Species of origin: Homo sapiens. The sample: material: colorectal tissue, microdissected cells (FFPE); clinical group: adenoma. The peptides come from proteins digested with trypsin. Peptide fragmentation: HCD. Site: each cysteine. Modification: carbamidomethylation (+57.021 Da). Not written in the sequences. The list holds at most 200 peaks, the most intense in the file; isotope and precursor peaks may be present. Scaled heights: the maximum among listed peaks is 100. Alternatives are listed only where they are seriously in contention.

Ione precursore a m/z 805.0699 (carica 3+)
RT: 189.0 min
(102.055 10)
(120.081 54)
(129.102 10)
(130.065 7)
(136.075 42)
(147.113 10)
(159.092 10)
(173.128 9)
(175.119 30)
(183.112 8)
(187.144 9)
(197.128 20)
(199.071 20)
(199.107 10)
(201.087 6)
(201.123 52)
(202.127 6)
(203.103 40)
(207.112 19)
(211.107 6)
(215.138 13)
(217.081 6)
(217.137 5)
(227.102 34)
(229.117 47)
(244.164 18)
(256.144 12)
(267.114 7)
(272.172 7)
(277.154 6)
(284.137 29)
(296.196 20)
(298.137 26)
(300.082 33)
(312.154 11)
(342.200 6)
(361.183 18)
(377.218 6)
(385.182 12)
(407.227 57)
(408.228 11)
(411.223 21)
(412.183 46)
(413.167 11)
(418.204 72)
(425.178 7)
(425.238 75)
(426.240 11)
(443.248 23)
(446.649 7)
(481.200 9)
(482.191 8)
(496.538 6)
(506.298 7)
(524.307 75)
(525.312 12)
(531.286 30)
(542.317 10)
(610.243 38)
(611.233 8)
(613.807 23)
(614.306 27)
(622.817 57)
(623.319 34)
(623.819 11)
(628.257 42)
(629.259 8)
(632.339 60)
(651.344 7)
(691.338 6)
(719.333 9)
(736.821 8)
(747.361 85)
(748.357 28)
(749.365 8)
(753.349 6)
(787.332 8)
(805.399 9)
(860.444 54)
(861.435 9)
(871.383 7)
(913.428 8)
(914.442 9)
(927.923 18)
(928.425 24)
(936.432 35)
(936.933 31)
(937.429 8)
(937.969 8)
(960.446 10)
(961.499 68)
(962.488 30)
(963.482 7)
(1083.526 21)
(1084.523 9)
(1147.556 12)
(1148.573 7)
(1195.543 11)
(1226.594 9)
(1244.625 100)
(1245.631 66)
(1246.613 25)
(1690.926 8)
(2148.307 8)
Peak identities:
y1 +R	175.119
y3 +GE	361.183
y4 +G	418.204
y5 +L	531.286
y6 +T	632.339
y7 +D	747.361
y8 +L	860.444
y9 +T	961.499
y11 +PW	1244.625
y11++	622.817
y17++	936.432
y19+++ +TV	691.338
b2 +EV	229.117
b3 +L	342.200
b4 +T	443.248
b5 +V	542.317
y11-H2O++	613.807
y11-NH3++	614.306
y17-NH3++	927.923
b2-H2O	211.107
b4-H2O	425.238
b5-H2O	524.307
a1	102.055
a2	201.123
LT-CO internal	187.144
VP internal	197.128
SE-H2O internal	199.071
PE-CO internal	199.107
EA internal	201.087
LT internal	215.138
SE internal	217.081
PE internal	227.102
PW-CO internal	256.144
PW internal	284.137
PEA internal	298.137
PEAN internal	412.183
PEANSE internal	628.257
imm. W	159.092
a2 isotope	202.127
b4-H2O isotope	426.240
b5-H2O isotope	525.312
y11++ isotope	623.319
y11++ 2nd isotope	623.819
PEANSE internal isotope	629.259
y7 isotope	748.357
y7 2nd isotope	749.365
y17-NH3++ isotope	928.425
y17++ isotope	936.933
y17++ 2nd isotope	937.429
y11 isotope	1245.631
Rank 1: EVLTVPEANSEPWTLDTLGGER (high, 99%)
Modifications: none; Molecular formula: C105H165N27O38; Calculated monoisotopic mass: 2412.1809 Da; Mass error: +2.9 ppm; Intensity explained: 67%; Protein: Transforming acidic coiled-coil-containing protein 2 (TACC2, O95359); Location: 1639-1660; Measured neutral mass: 2412.188 Da; Order not shown by the fragments: E1-V2, P6-E11, P12-W13, G20-E21